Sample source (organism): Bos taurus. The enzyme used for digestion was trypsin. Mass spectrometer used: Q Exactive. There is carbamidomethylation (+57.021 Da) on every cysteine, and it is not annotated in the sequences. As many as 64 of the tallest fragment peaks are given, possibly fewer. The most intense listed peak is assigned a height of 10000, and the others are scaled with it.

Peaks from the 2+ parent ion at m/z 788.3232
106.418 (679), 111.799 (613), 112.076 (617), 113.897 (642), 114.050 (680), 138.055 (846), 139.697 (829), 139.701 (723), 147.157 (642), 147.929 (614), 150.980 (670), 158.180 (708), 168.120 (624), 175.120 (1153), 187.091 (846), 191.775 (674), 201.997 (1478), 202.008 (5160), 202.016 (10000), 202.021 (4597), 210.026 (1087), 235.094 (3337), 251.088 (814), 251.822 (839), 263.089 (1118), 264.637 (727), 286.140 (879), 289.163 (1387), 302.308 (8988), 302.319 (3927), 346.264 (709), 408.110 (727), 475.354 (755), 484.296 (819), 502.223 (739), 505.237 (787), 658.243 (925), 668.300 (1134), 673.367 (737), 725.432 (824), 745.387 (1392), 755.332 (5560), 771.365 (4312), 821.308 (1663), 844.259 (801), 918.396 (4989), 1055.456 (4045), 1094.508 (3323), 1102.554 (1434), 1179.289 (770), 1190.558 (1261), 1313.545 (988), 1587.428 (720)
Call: MMNGSHYSYSENR (0.99)
Mods: none
Calculated mass: 1574.6242 Da
Error: +4.8 ppm
Matched intensity: 28%
Backbone bonds with an ion: 8 of 12
Species: Bos taurus
Precursor neutral mass: 1574.632 Da
Stretches of unproven order: N3-S5, S10-E11
Fragment ions:
  175.120 y1
  289.163 y2
  505.237 y4
  668.300 y5
  755.332 y6
  918.396 y7
  1055.456 y8
  1313.545 y11
  263.089 b2
  658.243 b6
  821.308 b7
  235.094 a2